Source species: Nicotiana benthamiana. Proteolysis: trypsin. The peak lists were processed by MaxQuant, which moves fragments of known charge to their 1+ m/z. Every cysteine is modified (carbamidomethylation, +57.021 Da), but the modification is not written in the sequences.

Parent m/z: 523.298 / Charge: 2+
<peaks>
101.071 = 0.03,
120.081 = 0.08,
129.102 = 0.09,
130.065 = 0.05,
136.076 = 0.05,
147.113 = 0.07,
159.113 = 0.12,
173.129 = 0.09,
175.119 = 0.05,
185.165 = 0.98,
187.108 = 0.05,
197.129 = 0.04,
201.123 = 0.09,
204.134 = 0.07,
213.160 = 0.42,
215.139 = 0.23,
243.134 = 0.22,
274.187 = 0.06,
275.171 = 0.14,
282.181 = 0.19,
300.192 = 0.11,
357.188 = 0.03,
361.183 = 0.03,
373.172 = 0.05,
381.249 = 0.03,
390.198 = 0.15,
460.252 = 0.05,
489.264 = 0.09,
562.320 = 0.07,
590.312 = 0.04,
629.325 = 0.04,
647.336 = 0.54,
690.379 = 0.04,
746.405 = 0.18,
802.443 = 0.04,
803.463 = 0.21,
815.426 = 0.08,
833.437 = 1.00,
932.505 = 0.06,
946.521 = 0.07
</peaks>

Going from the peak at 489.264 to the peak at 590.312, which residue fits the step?
Gap: 101.048 | Match: threonine (T) | Residue mass: 101.048

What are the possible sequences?
1. VLSVGTVDAGK - 0.99

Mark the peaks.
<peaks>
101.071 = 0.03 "?",
120.081 = 0.08 "?",
129.102 = 0.09 "y1-H2O",
130.065 = 0.05 "?",
136.076 = 0.05 "?",
147.113 = 0.07 "y1",
159.113 = 0.12 "?",
173.129 = 0.09 "LS-CO internal",
175.119 = 0.05 "?",
185.165 = 0.98 "a2",
187.108 = 0.05 "y2-NH3",
197.129 = 0.04 "?",
201.123 = 0.09 "LS internal",
204.134 = 0.07 "y2",
213.160 = 0.42 "b2",
215.139 = 0.23 "?",
243.134 = 0.22 "?",
274.187 = 0.06 "?",
275.171 = 0.14 "y3",
282.181 = 0.19 "b3-H2O",
300.192 = 0.11 "b3",
357.188 = 0.03 "?",
361.183 = 0.03 "?",
373.172 = 0.05 "y4-NH3",
381.249 = 0.03 "b4-H2O",
390.198 = 0.15 "y4",
460.252 = 0.05 "?",
489.264 = 0.09 "y5",
562.320 = 0.07 "?",
590.312 = 0.04 "y6",
629.325 = 0.04 "y7-H2O",
647.336 = 0.54 "y7",
690.379 = 0.04 "?",
746.405 = 0.18 "y8",
802.443 = 0.04 "?",
803.463 = 0.21 "?",
815.426 = 0.08 "y9-H2O",
833.437 = 1.00 "y9",
932.505 = 0.06 "?",
946.521 = 0.07 "y10"
</peaks>

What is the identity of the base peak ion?
Peak at m/z 833.437, assigned y9: the last 9 residues (SVGTVDAGK), charge 1+.

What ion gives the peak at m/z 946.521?
The peak at m/z 946.521 comes from y10, that is, the last 10 residues (LSVGTVDAGK), charge 1+.

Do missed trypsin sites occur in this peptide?
No missed sites.